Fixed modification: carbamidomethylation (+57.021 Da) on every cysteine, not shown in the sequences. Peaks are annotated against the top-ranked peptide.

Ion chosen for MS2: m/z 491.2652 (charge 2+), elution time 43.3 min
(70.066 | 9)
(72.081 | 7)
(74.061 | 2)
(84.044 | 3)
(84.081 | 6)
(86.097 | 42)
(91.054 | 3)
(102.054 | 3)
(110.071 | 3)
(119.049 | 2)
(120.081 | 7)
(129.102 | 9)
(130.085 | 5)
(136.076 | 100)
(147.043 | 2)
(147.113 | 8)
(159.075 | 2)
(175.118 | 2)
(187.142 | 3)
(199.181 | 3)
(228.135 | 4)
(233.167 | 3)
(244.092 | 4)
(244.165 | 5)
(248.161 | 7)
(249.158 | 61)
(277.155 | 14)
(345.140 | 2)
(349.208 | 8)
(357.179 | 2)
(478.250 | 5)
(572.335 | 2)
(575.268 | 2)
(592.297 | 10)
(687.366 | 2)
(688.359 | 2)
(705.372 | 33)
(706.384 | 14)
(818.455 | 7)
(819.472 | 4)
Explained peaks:
y1: 147.11
y2: 248.16
y3: 349.21
y4: 478.25
y5: 592.30
y6: 705.37
y7: 818.46
b2: 277.16
y1-H2O: 129.10
y1-NH3: 130.09
y5-NH3: 575.27
y6-H2O: 687.37
y6-NH3: 688.36
a2: 249.16
int LN: 228.14
int NE: 244.09
int NET: 345.14
int LNE: 357.18
immonium T: 74.06
immonium E-H2O: 84.04
immonium K-NH3: 84.08
immonium L/I: 86.10
immonium E: 102.05
immonium Y: 136.08
Call: YLLNETTK (very high, 99%)
PTMs: none | Chemical formula: C44H72N10O15 | Calculated monoisotopic mass: 980.5179 Da | Bonds covered: 7 of 7 | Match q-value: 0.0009 | Protein: 6-phosphogluconolactonase 3 (SOL3, P38858) | Residues: 159-166 | Neutral mass: 980.516 Da | Residues the ladder does not order: none

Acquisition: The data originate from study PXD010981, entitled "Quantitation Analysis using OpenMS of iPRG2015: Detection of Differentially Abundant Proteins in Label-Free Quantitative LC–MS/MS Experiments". The material is from Saccharomyces cerevisiae. Experimental condition: strain: S288c (ATCC 204508); material: tryptic digest of whole cells with spiked-in protein digests; spike-in mixture: sample 1. Cleavage enzyme: trypsin. MS instrument: Q Exactive | fragmentation: HCD.